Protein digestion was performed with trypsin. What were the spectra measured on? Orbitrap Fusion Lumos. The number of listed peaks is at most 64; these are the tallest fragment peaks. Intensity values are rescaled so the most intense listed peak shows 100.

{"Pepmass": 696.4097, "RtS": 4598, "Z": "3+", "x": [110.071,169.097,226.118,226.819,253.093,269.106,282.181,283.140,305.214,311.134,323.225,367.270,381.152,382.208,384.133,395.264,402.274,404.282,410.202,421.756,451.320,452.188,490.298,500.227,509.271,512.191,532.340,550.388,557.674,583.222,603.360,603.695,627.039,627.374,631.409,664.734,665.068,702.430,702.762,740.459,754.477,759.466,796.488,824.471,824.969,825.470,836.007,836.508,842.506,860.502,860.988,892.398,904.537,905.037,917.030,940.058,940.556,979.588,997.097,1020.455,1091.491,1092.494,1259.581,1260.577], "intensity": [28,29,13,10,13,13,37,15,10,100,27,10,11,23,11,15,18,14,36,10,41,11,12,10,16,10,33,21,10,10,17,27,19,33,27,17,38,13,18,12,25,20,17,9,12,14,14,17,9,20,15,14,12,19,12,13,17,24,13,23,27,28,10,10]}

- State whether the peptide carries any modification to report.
  Yes, a TMTpro tag on the N-terminus and a TMTpro tag on K13.

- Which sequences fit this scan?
  (+304.21)-VQVQTFTPQGFVK(+304.21) - secure

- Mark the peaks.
  451.320 y1, 550.388 y2, 754.477 y4, 979.588 y6, 490.298 y6(2+), 404.282 b1, 532.340 b2, 631.409 b3, 759.466 b4, 842.506 b5-18, 305.214 whole tag

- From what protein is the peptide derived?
  Putative lipoprotein (Bd0296, Q6MR05), residues 19 to 31.

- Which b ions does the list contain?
  b1, b2, b3 and b4.

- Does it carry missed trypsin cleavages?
  Zero missed sites.

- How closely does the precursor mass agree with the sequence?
  Compared with the calculated m/z (696.4097), the error amounts to 0.0 ppm.